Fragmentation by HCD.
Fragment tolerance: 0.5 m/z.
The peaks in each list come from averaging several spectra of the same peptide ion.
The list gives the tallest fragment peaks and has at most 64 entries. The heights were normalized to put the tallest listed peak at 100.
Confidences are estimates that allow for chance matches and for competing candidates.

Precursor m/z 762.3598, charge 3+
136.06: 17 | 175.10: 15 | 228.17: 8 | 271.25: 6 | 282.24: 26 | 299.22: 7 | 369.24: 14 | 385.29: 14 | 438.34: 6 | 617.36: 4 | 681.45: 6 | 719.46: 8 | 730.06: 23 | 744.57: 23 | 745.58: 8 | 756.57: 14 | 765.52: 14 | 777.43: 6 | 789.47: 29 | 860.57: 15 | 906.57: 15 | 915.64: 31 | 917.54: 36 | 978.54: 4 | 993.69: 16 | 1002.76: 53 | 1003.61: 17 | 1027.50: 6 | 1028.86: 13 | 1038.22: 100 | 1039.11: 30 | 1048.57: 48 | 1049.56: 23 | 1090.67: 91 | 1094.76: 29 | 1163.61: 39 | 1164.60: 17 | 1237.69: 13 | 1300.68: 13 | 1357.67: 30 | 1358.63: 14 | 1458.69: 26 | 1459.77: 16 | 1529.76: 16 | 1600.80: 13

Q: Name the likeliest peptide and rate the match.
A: PLASSTGAAATGHDMGAGEMSPLR
Chance of being right: 0.99

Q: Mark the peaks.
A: y1 (175.10), y2-NH3 (271.25), b3 (282.24), b4 (369.24), y3 (385.29), b5-H2O (438.34), y14^2+ (730.06), y15^2+ (765.52), b18^2+ (777.43), y7 (789.47), y8 (860.57), y19-H2O^2+ (906.57), y19^2+ (915.64), y9 (917.54), y21-H2O^2+ (993.69), y21^2+ (1002.76), y22^2+ (1038.22), y10 (1048.57), y10 isotope (1049.56), y23^2+ (1094.76), y11 (1163.61), y11 isotope (1164.60), b14 (1237.69), y12 (1300.68), y13 (1357.67), y13 isotope (1358.63), y14 (1458.69), y14 isotope (1459.77), y15 (1529.76), y16 (1600.80)